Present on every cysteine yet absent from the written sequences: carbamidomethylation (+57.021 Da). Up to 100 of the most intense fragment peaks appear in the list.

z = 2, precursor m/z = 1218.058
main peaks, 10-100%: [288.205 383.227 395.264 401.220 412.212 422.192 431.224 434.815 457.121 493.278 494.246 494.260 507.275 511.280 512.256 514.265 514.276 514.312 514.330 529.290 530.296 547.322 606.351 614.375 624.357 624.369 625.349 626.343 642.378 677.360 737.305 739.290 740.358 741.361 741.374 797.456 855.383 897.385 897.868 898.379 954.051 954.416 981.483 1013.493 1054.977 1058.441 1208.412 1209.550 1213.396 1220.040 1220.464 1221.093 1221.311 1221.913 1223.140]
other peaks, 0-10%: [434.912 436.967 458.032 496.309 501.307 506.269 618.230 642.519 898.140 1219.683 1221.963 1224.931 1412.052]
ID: QTVTVLPGGCFFASDDSFAM(ox)IR - 0.60; or something else - 0.40
Precursor neutral mass: 2434.101 Da
What each peak is:
m/z 288.205: y2
m/z 412.212: b4-H2O
m/z 506.269: y4
m/z 511.280: b5-H2O
m/z 529.290: b5
m/z 624.369: b6-H2O
m/z 625.349: b6-NH3
m/z 642.378: b6
m/z 740.358: y6
m/z 855.383: y7
m/z 897.385: y16++
m/z 1013.493: b10
m/z 1209.550: precursor-NH3++

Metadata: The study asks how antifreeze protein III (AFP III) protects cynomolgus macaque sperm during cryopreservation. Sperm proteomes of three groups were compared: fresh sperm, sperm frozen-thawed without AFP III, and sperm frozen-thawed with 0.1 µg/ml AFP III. Enzyme: trypsin. Measurements were performed with timsTOF Pro as the instrument.